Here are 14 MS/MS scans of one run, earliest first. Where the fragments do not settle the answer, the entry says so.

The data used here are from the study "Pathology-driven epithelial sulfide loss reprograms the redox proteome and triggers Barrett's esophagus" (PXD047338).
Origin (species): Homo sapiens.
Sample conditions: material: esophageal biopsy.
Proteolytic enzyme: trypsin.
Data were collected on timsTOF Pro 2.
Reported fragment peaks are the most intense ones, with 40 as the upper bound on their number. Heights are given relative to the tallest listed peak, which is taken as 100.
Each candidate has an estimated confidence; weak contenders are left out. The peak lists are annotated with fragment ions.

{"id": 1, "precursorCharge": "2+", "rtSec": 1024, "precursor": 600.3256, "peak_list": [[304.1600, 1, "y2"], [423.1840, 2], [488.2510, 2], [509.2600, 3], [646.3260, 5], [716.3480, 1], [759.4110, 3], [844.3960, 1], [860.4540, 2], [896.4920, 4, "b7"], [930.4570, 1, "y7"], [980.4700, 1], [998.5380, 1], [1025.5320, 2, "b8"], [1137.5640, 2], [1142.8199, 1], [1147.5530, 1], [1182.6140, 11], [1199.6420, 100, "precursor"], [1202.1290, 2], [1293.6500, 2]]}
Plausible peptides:
  RLQQQLEER (80%)
  QQIALDRAER (5%)
Different peptides fit this precursor.

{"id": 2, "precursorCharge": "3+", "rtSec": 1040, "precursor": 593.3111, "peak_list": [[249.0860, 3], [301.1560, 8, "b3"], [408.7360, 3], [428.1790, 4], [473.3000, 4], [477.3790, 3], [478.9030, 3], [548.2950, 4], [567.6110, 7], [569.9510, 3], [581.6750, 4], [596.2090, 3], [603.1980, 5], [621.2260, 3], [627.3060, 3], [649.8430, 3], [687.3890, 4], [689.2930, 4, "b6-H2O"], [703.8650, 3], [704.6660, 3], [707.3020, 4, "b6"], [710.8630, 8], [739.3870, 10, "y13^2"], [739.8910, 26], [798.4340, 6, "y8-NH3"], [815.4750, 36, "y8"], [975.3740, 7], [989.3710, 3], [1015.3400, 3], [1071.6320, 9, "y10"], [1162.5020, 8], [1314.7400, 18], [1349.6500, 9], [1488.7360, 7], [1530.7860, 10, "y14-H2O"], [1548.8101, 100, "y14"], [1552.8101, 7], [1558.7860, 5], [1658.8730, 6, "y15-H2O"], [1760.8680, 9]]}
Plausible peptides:
  TQAYQDQKPGTSGLRK (90%)
PTMs: none
Precursor error: -0.2 ppm
Stretches of unproven order: T1-Q2, Y4-D6, Q7-K8, P9-K16

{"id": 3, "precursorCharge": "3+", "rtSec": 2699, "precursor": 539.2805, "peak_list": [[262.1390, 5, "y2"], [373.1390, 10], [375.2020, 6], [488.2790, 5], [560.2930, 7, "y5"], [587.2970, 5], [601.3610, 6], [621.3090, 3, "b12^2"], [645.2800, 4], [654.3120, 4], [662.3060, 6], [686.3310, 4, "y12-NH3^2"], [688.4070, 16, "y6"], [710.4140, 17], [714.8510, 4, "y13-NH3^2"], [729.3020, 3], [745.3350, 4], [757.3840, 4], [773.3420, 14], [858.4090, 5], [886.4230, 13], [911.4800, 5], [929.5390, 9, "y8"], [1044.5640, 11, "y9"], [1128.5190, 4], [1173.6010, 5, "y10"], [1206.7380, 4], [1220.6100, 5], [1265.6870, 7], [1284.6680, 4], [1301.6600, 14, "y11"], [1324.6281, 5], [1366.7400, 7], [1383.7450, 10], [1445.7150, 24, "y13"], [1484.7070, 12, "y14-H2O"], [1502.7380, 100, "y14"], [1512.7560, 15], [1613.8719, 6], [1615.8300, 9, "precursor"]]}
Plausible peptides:
  LGGSQEDQIKNAIDK (99%)
PTMs: none
Precursor error: -1.0 ppm
Stretches of unproven order: G3-S4, Q8-I9, N11-A12, D14-K15

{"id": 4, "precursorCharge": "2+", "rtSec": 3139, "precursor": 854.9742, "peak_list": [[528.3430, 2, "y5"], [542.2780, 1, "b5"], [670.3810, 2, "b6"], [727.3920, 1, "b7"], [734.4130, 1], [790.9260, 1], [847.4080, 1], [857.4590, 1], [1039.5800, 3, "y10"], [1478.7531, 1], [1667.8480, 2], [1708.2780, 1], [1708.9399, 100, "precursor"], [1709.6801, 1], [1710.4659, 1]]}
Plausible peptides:
  LEGELKGPELDVKGPK (90%)
PTMs: none
Precursor error: -4.0 ppm
Stretches of unproven order: L1-L5, P8-D11, V12-K16

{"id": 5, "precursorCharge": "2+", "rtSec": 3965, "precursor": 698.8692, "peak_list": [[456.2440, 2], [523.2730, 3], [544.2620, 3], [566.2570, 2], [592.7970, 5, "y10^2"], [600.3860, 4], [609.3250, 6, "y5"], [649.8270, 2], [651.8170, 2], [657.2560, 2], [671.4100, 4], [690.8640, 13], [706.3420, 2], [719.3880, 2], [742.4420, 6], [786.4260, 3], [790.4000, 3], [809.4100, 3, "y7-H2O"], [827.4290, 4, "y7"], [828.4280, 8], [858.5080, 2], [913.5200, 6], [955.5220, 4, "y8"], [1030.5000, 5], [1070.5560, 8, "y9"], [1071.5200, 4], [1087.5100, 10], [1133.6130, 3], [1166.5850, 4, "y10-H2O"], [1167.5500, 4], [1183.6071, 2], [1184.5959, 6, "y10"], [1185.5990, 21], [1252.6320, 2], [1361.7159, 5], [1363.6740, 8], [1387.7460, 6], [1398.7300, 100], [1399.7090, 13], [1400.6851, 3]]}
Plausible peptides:
  VLNDKFASFIDK (90%)
PTMs: none
Precursor error: -11.4 ppm
Stretches of unproven order: V1-L2, F6-A7, S8-K12

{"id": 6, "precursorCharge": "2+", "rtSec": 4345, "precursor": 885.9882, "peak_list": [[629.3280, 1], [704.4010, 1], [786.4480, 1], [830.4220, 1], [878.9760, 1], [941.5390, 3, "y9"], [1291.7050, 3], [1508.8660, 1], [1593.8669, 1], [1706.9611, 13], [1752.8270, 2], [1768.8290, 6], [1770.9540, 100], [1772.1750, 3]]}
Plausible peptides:
  LSGPSLKM[+15.9949]PSLEISAPK (60%)

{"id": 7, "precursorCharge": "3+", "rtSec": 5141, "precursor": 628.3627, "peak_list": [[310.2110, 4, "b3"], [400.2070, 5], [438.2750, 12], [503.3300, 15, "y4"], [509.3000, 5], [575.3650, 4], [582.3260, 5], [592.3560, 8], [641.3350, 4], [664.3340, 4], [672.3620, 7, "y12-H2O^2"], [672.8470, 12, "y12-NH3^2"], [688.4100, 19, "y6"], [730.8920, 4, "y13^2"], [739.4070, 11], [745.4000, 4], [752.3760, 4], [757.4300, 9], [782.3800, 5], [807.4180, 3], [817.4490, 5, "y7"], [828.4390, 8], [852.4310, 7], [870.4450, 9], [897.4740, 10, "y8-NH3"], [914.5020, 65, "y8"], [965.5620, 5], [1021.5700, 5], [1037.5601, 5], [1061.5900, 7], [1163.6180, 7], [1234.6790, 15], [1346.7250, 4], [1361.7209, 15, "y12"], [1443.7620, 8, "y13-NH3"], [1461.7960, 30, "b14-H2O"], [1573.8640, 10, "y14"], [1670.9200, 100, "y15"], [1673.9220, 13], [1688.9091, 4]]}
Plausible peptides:
  LVPLVQATFPENAVTKR (99%)
PTMs: none
Precursor error: -0.7 ppm
Stretches of unproven order: L1-V2, Q6-F9, N12-A13, V14-R17

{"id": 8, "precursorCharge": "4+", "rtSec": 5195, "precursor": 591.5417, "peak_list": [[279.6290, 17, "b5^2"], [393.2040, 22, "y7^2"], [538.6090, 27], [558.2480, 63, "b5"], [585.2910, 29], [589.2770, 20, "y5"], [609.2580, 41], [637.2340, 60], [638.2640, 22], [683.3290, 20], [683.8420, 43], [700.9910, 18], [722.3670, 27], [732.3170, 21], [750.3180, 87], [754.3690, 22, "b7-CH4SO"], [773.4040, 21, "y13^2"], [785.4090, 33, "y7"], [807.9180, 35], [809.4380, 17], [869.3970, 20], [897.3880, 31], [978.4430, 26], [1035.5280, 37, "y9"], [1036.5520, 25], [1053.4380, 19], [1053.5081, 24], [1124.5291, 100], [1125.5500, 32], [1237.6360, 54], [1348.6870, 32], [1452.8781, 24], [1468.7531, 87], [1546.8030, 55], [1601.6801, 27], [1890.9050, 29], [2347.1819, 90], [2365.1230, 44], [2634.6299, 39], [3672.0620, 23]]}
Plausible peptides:
  DKENALM[+15.9949]PNWLHLPVGYHGR (90%)
PTMs: oxidation on M7
Precursor error: -11.1 ppm
Stretches of unproven order: D1-A5, L6-M7, P8-L11, H12-L13, P14-V15, G16-R20

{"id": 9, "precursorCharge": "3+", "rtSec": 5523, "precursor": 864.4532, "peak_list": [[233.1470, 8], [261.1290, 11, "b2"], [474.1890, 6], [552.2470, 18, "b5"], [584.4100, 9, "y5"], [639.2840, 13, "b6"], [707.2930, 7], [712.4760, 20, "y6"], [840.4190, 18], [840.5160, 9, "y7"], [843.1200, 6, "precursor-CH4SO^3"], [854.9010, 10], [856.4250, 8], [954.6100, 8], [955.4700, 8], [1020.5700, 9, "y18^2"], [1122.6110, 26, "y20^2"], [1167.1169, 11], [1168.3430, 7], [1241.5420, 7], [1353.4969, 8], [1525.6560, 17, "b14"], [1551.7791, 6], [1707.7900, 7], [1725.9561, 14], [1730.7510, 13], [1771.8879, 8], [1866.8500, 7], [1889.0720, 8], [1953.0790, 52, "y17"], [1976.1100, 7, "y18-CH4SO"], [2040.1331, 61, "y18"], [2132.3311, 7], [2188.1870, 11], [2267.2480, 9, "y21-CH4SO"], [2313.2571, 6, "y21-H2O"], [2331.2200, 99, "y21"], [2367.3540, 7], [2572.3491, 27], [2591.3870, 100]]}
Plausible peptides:
  M[+15.9949]LSGFSPM[+15.9949]EGTNQLLLQQPLVKK (90%)
PTMs: oxidation on M1 and oxidation on M8
Precursor error: -4.7 ppm
Stretches of unproven order: M1-L2, G4-F5, P7-L14, P19-K23

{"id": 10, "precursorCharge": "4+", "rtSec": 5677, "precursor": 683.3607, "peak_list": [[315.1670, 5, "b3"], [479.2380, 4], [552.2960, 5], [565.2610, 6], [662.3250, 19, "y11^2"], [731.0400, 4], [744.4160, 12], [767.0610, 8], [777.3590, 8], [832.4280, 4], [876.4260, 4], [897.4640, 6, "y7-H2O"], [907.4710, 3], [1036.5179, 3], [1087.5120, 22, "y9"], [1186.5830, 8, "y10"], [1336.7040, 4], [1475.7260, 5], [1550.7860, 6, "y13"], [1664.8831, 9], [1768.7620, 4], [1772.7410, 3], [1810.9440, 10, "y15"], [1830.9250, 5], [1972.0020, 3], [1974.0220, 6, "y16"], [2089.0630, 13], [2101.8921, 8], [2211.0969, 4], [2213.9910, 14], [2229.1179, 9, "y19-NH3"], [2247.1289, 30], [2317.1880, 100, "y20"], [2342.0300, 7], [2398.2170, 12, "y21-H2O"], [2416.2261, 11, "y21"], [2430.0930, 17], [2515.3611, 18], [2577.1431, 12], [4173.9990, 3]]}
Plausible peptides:
  SQVVAGTNYFIKVHVGDEDFVHLR (90%)
PTMs: none
Precursor error: +7.7 ppm
Stretches of unproven order: S1-V3, A5-N8, F10-I11, K12-V13, G16-R24

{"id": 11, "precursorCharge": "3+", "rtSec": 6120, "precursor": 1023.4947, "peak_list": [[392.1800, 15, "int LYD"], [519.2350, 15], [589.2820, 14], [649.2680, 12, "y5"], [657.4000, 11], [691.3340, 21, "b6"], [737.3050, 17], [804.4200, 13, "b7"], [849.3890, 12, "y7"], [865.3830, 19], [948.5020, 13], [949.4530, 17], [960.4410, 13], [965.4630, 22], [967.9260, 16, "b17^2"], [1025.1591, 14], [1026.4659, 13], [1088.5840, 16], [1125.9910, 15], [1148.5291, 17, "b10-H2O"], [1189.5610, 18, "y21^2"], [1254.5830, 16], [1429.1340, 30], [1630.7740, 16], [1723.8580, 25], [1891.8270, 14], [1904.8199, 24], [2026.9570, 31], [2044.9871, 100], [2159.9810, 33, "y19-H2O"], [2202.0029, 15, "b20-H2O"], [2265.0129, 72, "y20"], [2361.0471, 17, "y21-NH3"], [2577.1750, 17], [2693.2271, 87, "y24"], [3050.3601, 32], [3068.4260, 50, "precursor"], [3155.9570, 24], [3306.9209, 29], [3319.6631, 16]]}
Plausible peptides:
  VLYDAELSQM[+15.9949]QTHVSDTSVVLSMDNNR (55%)

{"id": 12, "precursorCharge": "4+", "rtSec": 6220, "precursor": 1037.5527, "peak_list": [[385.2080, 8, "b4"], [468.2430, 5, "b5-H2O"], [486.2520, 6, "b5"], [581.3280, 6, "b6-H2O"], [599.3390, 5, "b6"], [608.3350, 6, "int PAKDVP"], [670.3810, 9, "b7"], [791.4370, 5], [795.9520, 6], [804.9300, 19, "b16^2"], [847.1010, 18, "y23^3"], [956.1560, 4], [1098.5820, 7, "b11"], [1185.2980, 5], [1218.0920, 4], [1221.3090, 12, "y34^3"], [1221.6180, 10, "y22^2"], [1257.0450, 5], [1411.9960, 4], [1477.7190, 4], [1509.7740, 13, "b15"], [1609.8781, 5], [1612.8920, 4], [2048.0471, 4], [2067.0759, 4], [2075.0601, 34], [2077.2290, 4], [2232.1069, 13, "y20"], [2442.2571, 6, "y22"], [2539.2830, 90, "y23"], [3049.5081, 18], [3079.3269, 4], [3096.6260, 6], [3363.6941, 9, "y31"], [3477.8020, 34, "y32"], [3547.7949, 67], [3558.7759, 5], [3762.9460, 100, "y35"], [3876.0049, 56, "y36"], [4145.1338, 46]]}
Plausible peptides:
  DGVLTLANNVTPAKDVPPLSETEATPVPIKDM[+15.9949]EIAQTQK (90%)
PTMs: oxidation on M32
Precursor error: +9.9 ppm
Stretches of unproven order: D1-V3, N9-T11, P12-D15, P18-L19, S20-K39

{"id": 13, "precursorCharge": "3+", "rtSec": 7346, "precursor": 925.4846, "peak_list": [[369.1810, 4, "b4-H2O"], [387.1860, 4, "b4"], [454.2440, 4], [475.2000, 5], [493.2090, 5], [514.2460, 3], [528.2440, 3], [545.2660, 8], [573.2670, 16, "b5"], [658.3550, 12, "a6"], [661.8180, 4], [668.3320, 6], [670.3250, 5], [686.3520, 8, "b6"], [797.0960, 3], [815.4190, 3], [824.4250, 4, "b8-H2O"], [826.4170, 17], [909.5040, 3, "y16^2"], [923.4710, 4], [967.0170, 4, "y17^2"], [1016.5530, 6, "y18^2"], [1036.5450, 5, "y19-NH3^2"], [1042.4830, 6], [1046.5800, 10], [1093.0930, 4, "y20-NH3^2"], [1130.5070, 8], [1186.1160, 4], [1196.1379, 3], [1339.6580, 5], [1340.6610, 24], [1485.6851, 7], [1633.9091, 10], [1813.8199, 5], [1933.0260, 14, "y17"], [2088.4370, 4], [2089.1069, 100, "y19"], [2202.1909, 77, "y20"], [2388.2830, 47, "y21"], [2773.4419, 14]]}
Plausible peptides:
  GTDLWLGVDALGLNIYEKDDKLTPK (90%)
PTMs: none
Precursor error: -7.9 ppm
Stretches of unproven order: G1-L4, A10-K25

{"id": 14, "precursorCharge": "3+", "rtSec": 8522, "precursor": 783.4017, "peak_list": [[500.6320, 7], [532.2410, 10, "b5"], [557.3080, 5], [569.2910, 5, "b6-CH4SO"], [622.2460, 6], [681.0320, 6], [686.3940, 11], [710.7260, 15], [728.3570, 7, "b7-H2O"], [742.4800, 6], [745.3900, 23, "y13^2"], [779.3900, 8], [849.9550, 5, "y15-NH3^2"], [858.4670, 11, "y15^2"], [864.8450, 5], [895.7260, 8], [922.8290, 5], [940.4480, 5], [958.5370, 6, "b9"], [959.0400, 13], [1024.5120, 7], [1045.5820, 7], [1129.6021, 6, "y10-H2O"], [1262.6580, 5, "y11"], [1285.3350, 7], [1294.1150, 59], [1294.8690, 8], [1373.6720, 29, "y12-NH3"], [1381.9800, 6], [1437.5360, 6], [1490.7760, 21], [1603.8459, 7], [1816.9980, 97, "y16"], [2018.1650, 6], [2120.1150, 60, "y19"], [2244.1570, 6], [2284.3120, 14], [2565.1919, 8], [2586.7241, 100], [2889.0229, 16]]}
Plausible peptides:
  DLGM[+15.9949]VTILVQDTDTALKELEK (90%)
PTMs: oxidation on M4
Precursor error: -15.3 ppm
Stretches of unproven order: D1-L2, G3-V5, D11-K21